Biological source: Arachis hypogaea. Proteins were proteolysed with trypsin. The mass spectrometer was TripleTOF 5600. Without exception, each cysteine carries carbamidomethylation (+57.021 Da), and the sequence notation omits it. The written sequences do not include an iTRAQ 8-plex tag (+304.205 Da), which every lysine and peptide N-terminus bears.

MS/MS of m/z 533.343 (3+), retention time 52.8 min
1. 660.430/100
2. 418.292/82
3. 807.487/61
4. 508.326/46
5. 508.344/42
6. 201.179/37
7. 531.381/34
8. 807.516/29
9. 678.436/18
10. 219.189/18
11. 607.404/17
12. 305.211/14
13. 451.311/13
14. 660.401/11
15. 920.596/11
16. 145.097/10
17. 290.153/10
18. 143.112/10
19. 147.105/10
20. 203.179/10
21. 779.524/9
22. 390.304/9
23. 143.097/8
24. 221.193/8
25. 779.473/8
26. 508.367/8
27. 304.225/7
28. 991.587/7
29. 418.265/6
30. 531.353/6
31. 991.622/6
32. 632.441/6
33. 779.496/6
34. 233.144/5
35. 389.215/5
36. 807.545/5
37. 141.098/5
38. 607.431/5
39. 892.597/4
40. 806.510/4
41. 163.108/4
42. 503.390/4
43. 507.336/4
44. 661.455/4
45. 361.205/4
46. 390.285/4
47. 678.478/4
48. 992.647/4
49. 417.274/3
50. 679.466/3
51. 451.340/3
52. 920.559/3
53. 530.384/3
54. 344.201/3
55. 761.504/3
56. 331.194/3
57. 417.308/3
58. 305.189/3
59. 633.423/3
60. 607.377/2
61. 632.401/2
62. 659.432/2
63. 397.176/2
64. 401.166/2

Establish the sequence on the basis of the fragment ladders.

The uncharged mass of the precursor at m/z 533.343 (3+) is 1597.007 Da.

y series, read from the C-terminus, beginning at water plus a proton (19.018):
y1 451.311: +432.293 = K(+304.21)
y2 508.344: +57.033 = G
y3 607.404: +99.060 = V
y4 678.436: +71.032 = A
From the last y ion to the intact peptide (MH+): 919.58 = an open gap

The b series is read from the N-terminus and starts from a proton (1.007):
b1 418.292: +417.285 = L/I with the terminal +304.21
b2 531.381: +113.089 = L/I
b3 660.430: +129.049 = E
b4 807.487: +147.057 = F
b5 920.559: +113.072 = L/I

ILEFIAVGK is the matched peptide, and its calculated mass is 1597.006 Da. The steps do not tell L from I, so the letters chosen there are not shown by the ladders.

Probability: 0.99
Marked peaks: {"y1": 451.311, "y2": 508.344, "y3": 607.404, "y4": 678.436, "b1": 418.292, "b2": 531.381, "b3": 660.430, "b4": 807.487, "b5": 920.559, "b6": 991.622, "a1": 390.304, "a2": 503.390, "a4": 779.496, "whole tag": 305.211}